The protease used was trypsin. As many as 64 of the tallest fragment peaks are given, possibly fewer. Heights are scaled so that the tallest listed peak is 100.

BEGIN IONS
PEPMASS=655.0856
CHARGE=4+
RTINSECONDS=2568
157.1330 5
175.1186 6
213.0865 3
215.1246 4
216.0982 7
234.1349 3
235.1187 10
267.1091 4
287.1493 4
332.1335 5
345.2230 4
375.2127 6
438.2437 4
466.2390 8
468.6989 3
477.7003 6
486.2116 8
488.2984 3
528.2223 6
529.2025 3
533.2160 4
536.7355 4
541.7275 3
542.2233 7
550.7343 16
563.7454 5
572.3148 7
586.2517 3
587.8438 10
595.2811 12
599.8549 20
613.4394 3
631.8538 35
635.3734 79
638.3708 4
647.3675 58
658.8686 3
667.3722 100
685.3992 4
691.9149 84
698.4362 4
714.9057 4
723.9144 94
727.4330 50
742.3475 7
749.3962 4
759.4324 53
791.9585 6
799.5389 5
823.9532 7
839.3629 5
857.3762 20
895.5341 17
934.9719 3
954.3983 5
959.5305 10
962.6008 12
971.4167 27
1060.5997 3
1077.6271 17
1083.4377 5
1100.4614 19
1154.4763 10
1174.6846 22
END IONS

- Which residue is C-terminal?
  R = arginine.

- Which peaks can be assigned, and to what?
  y1 +R (175.12); y3 +LG (345.22); y7 (749.40); y9 +PI (959.53); y11++ +FR (631.85); y12++ +A (667.37); y13++ +L (723.91); y14++ +A (759.43); y15++ +E (823.95); b2 +TN (216.10); b4 +LH (466.24); b5 +E (595.28); b6 +F (742.35); b7 +D (857.38); b8 +N (971.42); b8++ (486.21); b9 +E (1100.46); b9++ (550.73); b10++ +A (586.25); b16++ (934.97); y6-CH4SO (572.31); y7-CH4SO (685.40); y9-CH4SO (895.53); y11-CH4SO++ (599.85); y12-CH4SO++ (635.37); y13-CH4SO++ (691.91); y13-H2O++ (714.91); y14-CH4SO++ (727.43); y15-CH4SO++ (791.96); b7-H2O (839.36); b8-NH3 (954.40); b8-NH3++ (477.70); b9-NH3 (1083.44); b9-H2O++ (541.73); b9-NH3++ (542.22); b10-NH3 (1154.48); a4 (438.24); int(HE) (267.11); int(AFR) (375.21); int(LAFR) (488.30); int(HEFD) (529.20)

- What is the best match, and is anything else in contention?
  TNLHEFDNEALAFRPILGSM[Oxidation]LGR (near certain)

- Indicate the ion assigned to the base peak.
  At m/z 667.3722: y12++, corresponding to the last 12 residues (AFRPILGSMLGR), charge 2+.

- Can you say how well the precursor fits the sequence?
  Calc. m/z 655.0852, error +0.5 ppm.

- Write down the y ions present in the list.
  y1, y3, y7, y9, y11, y12, y13, y14 and y15.